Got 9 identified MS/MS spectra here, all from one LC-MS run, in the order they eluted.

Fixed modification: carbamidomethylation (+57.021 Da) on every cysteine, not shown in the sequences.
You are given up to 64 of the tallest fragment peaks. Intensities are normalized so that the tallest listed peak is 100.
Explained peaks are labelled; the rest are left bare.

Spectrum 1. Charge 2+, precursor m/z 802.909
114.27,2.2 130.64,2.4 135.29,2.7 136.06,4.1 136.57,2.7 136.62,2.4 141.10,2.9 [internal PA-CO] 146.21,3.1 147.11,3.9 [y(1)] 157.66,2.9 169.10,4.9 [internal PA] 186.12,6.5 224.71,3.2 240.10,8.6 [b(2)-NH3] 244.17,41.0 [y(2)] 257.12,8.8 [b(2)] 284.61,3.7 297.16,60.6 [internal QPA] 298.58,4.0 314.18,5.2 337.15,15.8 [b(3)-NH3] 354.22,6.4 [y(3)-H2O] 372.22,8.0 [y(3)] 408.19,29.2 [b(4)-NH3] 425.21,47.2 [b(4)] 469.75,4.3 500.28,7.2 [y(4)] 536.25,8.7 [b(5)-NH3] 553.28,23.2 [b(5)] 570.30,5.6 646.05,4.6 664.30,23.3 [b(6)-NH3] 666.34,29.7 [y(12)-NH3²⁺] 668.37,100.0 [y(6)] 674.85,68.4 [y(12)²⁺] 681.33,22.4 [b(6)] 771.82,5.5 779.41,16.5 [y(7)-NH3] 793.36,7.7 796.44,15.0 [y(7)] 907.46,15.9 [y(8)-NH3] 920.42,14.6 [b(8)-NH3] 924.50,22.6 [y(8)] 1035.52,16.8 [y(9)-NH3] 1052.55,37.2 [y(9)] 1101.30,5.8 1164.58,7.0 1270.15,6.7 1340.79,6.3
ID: QQPAQQQQPAQQPK (secure, 99%)
PTMs: none | Bonds covered: 10 of 13 | Residues whose order the peaks leave open: P3-A4, P9-A10

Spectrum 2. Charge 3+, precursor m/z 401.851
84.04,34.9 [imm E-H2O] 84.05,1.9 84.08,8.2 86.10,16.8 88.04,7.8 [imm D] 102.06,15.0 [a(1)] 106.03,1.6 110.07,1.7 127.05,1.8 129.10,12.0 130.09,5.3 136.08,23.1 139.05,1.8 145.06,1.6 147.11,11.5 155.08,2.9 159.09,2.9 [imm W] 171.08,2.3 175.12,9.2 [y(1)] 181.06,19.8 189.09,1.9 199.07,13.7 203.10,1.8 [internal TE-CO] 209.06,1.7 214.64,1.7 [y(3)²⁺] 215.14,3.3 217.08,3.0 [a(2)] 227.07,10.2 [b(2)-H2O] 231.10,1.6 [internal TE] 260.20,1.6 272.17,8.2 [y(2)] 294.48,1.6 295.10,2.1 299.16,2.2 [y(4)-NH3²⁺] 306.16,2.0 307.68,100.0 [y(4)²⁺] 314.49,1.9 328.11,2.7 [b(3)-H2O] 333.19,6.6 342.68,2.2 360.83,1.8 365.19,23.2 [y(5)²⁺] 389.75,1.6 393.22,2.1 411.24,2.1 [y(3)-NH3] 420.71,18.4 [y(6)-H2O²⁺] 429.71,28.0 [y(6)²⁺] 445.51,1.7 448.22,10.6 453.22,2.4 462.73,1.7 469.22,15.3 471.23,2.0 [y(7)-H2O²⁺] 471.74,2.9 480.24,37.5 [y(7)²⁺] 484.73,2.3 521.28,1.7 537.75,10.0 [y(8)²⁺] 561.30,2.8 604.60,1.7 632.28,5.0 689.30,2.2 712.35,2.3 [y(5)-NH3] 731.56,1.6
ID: EDTEDWRPR (secure, 99%)
PTMs: none | Bonds covered: 8 of 8 | Residues whose order the peaks leave open: none

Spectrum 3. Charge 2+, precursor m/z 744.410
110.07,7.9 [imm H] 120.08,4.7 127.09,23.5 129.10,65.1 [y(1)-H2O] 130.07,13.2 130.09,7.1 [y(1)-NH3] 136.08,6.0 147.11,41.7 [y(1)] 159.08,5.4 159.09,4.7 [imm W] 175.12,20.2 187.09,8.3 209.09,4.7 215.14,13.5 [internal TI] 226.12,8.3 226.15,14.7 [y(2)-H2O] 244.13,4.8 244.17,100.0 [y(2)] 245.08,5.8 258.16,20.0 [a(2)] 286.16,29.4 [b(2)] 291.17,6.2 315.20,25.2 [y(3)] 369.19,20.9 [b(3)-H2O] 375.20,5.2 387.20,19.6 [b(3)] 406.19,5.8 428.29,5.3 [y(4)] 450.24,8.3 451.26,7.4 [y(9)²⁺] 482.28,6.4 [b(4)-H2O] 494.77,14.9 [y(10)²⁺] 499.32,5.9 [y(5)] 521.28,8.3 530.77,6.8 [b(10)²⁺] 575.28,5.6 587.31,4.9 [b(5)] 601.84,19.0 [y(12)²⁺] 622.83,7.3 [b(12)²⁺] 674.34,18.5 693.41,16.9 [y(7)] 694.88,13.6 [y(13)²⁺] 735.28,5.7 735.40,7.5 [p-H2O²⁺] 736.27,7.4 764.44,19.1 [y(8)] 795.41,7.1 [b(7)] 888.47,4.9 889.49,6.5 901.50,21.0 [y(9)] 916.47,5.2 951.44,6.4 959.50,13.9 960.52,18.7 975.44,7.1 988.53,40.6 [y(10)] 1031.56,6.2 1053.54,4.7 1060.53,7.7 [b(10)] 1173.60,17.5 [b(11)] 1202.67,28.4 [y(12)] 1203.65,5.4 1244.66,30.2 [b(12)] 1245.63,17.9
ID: VWTISHAGHALAPK (secure, 99%)
PTMs: none | Bonds covered: 12 of 13 | Residues whose order the peaks leave open: G8-H9

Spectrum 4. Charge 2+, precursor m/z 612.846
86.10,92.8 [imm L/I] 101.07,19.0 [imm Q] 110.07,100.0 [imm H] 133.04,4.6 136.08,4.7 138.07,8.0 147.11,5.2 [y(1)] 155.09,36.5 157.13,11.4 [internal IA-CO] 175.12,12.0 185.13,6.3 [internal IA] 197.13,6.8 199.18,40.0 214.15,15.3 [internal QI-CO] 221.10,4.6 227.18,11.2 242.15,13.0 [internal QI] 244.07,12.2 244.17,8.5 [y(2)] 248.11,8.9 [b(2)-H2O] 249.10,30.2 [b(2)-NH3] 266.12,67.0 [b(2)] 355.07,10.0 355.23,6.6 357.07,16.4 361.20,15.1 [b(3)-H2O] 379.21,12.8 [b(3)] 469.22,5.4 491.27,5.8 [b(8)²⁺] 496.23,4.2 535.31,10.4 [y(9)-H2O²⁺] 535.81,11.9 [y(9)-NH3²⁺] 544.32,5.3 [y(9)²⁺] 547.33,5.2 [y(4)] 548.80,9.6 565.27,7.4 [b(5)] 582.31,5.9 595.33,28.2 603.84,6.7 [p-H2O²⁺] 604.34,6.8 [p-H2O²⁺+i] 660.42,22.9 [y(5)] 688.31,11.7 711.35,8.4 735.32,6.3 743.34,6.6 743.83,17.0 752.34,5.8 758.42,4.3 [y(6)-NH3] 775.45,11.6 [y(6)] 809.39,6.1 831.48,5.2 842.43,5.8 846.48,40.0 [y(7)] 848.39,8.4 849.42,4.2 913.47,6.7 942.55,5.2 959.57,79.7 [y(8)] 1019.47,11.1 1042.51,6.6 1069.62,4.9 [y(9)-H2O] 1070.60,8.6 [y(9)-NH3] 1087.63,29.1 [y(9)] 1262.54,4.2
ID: HQIADLFRPK (secure, 99%)
PTMs: none | Bonds covered: 8 of 9 | Residues whose order the peaks leave open: F7-R8

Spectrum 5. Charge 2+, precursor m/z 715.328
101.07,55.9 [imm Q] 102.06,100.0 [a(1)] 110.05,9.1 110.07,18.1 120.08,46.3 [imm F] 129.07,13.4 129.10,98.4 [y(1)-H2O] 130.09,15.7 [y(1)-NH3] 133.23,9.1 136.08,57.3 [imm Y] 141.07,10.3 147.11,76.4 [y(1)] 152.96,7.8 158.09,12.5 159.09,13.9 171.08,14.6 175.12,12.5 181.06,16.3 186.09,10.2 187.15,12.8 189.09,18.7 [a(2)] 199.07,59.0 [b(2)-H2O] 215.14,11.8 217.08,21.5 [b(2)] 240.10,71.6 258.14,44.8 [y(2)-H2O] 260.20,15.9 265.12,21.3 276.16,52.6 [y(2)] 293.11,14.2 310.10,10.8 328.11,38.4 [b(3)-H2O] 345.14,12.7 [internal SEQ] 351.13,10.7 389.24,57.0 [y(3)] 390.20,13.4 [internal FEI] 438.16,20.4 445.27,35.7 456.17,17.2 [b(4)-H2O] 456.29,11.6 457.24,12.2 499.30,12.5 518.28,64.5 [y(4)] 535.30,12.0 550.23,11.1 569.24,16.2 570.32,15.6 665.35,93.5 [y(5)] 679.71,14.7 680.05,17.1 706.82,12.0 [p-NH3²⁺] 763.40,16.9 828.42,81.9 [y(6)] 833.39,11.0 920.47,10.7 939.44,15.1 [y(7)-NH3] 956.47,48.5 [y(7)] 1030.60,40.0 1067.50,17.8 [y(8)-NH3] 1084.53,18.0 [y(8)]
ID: ESEQQYFEIEK (secure, 99%)
PTMs: none | Bonds covered: 9 of 10 | Residues whose order the peaks leave open: E1-S2

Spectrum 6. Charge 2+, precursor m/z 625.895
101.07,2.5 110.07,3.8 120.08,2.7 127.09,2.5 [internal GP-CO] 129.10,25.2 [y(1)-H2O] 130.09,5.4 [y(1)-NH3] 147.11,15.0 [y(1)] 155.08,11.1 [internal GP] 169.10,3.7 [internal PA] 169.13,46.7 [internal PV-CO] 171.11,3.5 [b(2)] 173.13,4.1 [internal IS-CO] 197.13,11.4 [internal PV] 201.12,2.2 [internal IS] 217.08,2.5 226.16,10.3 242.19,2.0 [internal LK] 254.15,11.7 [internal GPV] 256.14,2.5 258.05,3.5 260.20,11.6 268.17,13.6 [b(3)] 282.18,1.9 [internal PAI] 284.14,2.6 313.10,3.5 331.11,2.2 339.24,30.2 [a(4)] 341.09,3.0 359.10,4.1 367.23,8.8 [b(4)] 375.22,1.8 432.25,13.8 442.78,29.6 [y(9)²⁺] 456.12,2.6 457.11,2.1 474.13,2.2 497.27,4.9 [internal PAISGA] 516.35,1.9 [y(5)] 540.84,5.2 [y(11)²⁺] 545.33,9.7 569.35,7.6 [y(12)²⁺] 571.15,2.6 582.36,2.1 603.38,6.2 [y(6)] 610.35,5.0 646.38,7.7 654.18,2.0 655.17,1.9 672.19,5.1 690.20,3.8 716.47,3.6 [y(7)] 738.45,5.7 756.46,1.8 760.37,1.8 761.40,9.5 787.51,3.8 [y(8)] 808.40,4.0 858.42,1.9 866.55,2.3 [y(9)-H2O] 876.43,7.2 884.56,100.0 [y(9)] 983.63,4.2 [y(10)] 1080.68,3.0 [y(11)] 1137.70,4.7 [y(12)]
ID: IGPVPAISGALKK (probable, 95%)
PTMs: none | Bonds covered: 9 of 12 | Residues whose order the peaks leave open: G9-K12

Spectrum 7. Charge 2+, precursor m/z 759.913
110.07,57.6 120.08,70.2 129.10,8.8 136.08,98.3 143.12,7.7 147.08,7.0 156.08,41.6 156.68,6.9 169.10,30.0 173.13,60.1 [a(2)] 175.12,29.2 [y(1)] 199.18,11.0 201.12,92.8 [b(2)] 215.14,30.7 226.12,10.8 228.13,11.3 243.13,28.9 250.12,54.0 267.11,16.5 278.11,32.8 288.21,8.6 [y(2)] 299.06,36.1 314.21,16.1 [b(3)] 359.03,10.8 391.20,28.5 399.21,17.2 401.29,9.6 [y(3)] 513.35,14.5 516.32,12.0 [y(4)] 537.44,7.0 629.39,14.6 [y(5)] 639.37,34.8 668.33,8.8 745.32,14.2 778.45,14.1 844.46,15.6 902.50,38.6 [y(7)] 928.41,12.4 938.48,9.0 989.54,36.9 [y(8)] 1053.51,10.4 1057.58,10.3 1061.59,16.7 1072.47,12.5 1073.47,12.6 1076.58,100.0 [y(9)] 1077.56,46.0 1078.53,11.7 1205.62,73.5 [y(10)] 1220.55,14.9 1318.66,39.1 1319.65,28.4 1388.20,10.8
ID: SLLESSSWLDIIR (secure, 99%)
PTMs: none | Bonds covered: 10 of 12 | Residues whose order the peaks leave open: S1-L2, S7-W8

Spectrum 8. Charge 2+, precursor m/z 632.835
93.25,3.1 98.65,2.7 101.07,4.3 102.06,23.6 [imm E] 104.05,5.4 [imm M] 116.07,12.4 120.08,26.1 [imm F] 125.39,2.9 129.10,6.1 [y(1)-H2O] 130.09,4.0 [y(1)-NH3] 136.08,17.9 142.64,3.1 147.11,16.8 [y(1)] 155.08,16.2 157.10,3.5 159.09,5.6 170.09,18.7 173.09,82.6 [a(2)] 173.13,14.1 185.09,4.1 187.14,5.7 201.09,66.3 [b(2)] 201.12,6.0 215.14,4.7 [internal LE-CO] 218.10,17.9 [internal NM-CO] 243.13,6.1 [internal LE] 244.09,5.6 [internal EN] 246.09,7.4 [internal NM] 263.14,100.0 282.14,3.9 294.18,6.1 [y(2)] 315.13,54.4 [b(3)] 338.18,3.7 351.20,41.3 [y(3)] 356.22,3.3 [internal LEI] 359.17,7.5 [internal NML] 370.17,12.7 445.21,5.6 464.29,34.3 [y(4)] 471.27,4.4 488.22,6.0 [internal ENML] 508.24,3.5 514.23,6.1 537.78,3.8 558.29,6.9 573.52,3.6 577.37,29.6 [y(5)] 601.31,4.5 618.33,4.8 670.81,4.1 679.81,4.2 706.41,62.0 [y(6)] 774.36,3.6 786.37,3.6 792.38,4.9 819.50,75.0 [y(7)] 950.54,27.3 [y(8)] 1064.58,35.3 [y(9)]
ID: AENMLEILGFK (secure, 99%)
PTMs: none | Bonds covered: 9 of 10 | Residues whose order the peaks leave open: A1-E2

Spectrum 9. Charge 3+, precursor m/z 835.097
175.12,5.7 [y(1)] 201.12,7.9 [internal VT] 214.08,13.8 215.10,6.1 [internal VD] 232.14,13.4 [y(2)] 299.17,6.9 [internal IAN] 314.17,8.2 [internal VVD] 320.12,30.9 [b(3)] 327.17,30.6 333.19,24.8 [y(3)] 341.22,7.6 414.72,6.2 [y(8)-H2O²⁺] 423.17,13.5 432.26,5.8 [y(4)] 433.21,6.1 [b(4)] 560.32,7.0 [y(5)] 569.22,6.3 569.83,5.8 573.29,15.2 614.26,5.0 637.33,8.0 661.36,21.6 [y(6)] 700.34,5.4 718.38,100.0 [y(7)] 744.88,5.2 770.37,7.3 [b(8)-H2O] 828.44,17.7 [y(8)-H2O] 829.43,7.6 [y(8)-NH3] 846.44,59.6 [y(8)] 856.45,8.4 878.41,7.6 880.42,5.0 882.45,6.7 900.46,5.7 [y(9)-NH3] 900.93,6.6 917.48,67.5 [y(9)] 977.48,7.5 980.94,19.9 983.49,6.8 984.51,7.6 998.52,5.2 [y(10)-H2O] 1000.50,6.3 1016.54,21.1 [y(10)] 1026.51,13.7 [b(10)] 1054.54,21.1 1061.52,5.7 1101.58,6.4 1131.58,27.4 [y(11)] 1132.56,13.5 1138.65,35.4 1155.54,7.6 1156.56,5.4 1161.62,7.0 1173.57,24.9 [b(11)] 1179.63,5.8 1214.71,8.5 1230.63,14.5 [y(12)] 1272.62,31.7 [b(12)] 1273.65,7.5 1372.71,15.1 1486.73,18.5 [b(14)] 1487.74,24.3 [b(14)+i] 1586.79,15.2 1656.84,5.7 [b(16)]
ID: DGFIANVAHTFVVDVAQGTQVTGR at M+1 (probable, 90%)
PTMs: none | Bonds covered: 16 of 23 | Residues whose order the peaks leave open: D1-F3, A5-T10

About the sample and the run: This one is from Homo sapiens. Peptide fragmentation: HCD.